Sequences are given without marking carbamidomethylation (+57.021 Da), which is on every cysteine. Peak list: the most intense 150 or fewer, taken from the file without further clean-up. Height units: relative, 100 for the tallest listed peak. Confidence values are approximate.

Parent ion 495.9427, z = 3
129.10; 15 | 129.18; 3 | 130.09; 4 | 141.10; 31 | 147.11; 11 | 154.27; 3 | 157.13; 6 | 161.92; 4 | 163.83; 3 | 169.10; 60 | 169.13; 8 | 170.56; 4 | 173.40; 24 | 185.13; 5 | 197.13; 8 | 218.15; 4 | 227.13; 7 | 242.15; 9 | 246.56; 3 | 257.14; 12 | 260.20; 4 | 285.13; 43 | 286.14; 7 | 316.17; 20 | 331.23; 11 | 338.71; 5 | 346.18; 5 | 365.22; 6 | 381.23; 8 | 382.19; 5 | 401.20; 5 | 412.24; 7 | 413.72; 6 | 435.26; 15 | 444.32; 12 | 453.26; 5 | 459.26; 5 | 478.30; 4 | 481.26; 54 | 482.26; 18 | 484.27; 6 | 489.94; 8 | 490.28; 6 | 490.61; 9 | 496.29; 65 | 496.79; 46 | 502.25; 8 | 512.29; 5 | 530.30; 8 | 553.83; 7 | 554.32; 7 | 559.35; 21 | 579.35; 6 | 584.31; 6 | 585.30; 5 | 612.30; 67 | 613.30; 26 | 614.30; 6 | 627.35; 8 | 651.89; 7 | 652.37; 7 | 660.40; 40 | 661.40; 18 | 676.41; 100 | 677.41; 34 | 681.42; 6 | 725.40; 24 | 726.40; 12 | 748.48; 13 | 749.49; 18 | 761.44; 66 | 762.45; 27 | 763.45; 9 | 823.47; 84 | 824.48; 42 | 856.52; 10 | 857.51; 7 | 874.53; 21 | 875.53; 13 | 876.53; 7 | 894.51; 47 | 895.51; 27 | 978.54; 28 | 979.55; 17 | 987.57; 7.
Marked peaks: 147.11 = y1, 260.20 = y2, 331.23 = y3, 444.32 = y4, 559.35 = y5, 660.40 = y6, 761.44 = y7, 381.23 = y7(2+), 874.53 = y8, 285.13 = b2, 382.19 = b3, 481.26 = b4, 612.30 = b5, 413.72 = b7(2+), 129.10 = y1-H2O, 130.09 = y1-NH3, 856.52 = y8-H2O, 987.57 = y9-H2O, 257.14 = a2, 453.26 = a4, 584.31 = a5, 489.94 = prec-H2O(3+), 346.18 = internal-MLT, 401.20 = internal-TDIA, 286.14 = b2 13C, 482.26 = b4 13C, 490.28 = prec-H2O(3+) 13C, 613.30 = b5 13C, 614.30 = b5 13C2, 661.40 = y6 13C, 762.45 = y7 13C, 763.45 = y7 13C2, 857.51 = y8-H2O 13C, 875.53 = y8 13C, 876.53 = y8 13C2
Suggested sequence: HFPVMLTTDIALK
Est. probability: 99%
Mods: none
Residues the ladder does not order: H1-F2

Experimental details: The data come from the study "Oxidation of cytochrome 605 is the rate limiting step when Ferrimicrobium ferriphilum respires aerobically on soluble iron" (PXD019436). Sampled organism(s): Ferrimicrobium acidiphilum DSM 19497. Conditions of this sample: run type: fraction series; strain: DSM 19497; material: cells; fraction: basic reverse phase fraction 03. Peptides were produced with trypsin as the protease. Instrument and fragmentation method: Orbitrap Fusion, HCD.